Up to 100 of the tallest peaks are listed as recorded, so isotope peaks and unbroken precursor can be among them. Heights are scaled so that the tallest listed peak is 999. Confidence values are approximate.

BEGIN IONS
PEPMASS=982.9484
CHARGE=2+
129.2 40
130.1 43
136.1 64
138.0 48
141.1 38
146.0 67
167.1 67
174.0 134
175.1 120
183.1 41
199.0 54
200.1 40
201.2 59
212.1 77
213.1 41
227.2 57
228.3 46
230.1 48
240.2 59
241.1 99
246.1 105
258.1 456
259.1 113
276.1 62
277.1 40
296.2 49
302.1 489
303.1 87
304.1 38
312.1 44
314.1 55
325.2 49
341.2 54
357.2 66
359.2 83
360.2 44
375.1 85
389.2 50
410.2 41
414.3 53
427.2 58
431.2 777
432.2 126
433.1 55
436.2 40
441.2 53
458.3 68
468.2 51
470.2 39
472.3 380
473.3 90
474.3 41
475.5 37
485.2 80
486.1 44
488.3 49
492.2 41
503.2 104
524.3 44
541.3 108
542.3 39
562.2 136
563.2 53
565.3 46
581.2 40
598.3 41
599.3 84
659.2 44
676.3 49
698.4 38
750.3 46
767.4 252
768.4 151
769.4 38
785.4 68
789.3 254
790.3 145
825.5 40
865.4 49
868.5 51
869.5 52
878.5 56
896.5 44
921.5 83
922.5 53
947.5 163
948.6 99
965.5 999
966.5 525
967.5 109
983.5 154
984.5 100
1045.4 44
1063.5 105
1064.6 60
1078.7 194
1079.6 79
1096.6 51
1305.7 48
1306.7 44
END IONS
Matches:
* (ac)-MQEMNLLPTPES(ph)PVTR [95%]
Elemental formula: C80H134N21O30PS2
Calculated monoisotopic mass: 1963.8785 Da
Intensity explained: 56%
Protein match: 26S proteasome regulatory subunit 6A (Psmc3, O88685)
Position in protein: 1-16
Stretches of unproven order: P8-T9, E11-S12
Peak annotations: a1 (146.0), b1 (174.0), y1 (175.1), y2-H2O (258.1), y2 (276.1), b2 (302.1), y3 (375.1), b3-NH3 (414.3), b3 (431.2), b3 13C (432.2), y4 (472.3), y4 13C (473.3), y5-H3PO4 (541.3), y5-H3PO4 13C (542.3), b4 (562.2), b4 13C (563.2), b5-NH3 (659.2), b5 (676.3), y6-H2O (750.3), y7-H3PO4 (767.4), y6 (768.4), y6 13C (769.4), b6 (789.3), b6 13C (790.3), y7 (865.4), y8-H3PO4 (868.5), y9-H3PO4 (965.5), y9 (1063.5), y9 13C (1064.6), y10-H3PO4 (1078.7), y10-H3PO4 13C (1079.6), y12-H3PO4 (1305.7), y12-H3PO4 13C (1306.7)

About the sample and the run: The sample was obtained from Mus musculus. Acquired on Orbitrap Fusion Lumos. The fragment scans are low resolution (about ±0.5 m/z).